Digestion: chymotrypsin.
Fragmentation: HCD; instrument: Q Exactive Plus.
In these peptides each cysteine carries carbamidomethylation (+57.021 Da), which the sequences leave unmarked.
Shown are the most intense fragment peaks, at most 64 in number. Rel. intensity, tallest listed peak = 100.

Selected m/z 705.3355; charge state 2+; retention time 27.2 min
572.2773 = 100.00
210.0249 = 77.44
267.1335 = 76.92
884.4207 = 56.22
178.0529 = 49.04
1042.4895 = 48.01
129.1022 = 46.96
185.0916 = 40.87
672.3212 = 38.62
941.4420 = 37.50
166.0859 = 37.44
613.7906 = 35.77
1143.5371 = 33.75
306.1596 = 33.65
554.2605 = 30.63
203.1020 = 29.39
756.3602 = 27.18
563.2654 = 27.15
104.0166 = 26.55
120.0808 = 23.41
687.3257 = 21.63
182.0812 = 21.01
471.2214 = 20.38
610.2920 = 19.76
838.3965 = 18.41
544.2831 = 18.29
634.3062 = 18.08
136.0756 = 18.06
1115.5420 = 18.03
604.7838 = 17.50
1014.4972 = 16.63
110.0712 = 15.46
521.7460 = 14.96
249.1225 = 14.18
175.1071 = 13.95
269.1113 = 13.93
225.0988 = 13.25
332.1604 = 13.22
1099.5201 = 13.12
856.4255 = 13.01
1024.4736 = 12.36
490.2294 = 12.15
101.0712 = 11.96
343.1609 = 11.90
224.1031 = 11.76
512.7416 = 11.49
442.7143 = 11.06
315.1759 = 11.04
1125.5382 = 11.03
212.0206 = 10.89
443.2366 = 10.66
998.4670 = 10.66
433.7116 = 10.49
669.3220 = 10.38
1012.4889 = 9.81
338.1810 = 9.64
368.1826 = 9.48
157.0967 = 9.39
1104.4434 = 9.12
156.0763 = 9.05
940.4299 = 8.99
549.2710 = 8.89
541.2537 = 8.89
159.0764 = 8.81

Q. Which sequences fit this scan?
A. ASRQEPSQGTTTF (prob. 99%)

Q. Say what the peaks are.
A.
imm(Q): 101.0712
imm(F): 120.0808
int. PS-28: 157.0967
b2: 159.0764
y1: 166.0859
int. TT-28: 175.1071
int. PS: 185.0916
int. TT: 203.1020
y2-18: 249.1225
y2: 267.1335
b3: 315.1759
y3: 368.1826
b8-18^2: 433.7116
b8^2: 442.7143
b4: 443.2366
b9^2: 471.2214
b10-18^2: 512.7416
b10^2: 521.7460
a5: 544.2831
b11-18^2: 563.2654
b5: 572.2773
b12-18^2: 613.7906
b7: 756.3602
y8: 838.3965
a8: 856.4255
b8: 884.4207
b9: 941.4420
a10: 1014.4972
b10-18: 1024.4736
b10: 1042.4895
a11: 1115.5420
b11: 1143.5371

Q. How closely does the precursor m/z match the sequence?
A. Calc. m/z 705.3364, error -1.3 ppm.

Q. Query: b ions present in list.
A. b2, b3, b4, b5, b7, b8, b9, b10 and b11.

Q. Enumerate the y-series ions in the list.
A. y1, y2, y3 and y8.

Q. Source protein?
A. Immunoglobulin heavy constant alpha 1 (IGHA1, P01876), residues 280 to 292.